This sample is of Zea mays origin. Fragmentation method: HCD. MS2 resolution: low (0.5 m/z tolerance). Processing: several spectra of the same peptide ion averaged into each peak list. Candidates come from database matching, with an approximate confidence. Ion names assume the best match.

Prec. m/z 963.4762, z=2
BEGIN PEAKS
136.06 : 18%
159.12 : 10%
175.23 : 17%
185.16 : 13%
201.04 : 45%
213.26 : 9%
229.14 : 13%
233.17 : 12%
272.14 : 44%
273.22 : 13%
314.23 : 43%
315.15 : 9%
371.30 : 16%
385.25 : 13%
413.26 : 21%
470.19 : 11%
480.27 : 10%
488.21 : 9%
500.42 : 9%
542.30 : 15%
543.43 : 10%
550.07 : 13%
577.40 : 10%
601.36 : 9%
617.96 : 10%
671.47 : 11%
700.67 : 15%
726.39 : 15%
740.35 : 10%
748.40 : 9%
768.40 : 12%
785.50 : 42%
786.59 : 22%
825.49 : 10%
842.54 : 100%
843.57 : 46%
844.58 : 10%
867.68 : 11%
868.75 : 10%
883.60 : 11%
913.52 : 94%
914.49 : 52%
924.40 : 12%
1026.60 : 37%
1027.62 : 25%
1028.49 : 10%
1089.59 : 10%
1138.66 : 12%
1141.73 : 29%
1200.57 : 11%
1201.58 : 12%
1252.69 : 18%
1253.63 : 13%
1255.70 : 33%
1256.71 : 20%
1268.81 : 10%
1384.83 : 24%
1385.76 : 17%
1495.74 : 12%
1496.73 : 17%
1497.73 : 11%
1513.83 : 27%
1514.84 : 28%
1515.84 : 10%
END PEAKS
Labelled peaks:
y1: 175.23
y2: 272.14
y3: 371.30
y4: 500.42
y5: 601.36
y7: 785.50
y8: 842.54
y9: 913.52
y10: 1026.60
y11: 1141.73
y12: 1255.70
y13: 1384.83
y14: 1513.83
b2: 201.04
b3: 314.23
b4: 413.26
b5: 542.30
b6: 671.47
y8-NH3: 825.49
y14-H2O: 1495.74
y14-NH3: 1496.73
b7-NH3: 768.40
a4: 385.25
y7 13C: 786.59
y8 13C: 843.57
y9 13C: 914.49
y10 13C: 1027.62
y12 13C: 1256.71
y13 13C: 1385.76
y14-NH3 13C: 1497.73
y14 13C: 1514.84
Proposed peptides:
1. AELVEENDIAGPSTEVPR, firm, 99%
PTMs: none
Formula: C81H132N22O32
Intensity explained: 70%
Cleavages seen: 15 of 17
Residues whose order the peaks leave open: A1-E2, P12-S13